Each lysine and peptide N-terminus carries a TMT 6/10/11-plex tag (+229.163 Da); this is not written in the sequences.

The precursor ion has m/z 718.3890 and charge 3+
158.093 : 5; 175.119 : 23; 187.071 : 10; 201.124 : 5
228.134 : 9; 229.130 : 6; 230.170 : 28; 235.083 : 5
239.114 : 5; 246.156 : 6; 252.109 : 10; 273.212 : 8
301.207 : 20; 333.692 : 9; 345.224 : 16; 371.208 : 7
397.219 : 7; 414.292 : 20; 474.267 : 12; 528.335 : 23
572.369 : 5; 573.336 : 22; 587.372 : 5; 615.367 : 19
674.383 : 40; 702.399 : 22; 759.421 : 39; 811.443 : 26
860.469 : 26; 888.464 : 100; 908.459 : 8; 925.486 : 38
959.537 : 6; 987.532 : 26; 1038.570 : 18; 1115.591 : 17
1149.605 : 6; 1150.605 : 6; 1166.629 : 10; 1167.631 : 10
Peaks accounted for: {"158.093": "y1-NH3", "175.119": "y1", "187.071": "internal GE", "201.124": "internal TV", "228.134": "internal IN", "229.130": "y2-NH3", "230.170": "tag ion", "239.114": "internal HT", "246.156": "y2", "252.109": "internal NH", "273.212": "a1", "301.207": "b1", "345.224": "y3", "397.219": "y7-H2O++", "414.292": "b2", "474.267": "y4", "528.335": "b3", "573.336": "y5", "587.372": "a4", "615.367": "b4", "674.383": "y6", "702.399": "b5", "759.421": "b6", "811.443": "y7", "860.469": "a7", "888.464": "b7", "908.459": "y8-NH3", "925.486": "y8", "959.537": "a8", "987.532": "b8", "1038.570": "y9", "1115.591": "b9", "1149.605": "y10-NH3", "1150.605": "y10-NH3 iso1", "1166.629": "y10", "1167.631": "y10 iso1"}
Top candidate: AINSSGEVQINHTVEVAR
P(correct): 99%
Other contenders: none found
Precursor error: +0.6 ppm
Explained intensity: 96%
Bonds covered: 17 of 17
Protein match: Stretchin-Mlck, isoform R (Strn-Mlck, A1ZA73)
Taxon: Drosophila melanogaster
Order not fixed by the main ion series: none

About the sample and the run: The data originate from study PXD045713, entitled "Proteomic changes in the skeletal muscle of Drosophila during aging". The sample is from Drosophila melanogaster. The sample: run type: fraction series; strain: w1118; material: thorax (skeletal muscle), male; mixed conditions: age 1 week and 8 weeks; fraction: 11. The sample was digested using trypsin. The instrument was Orbitrap Fusion, and the fragmentation method was HCD.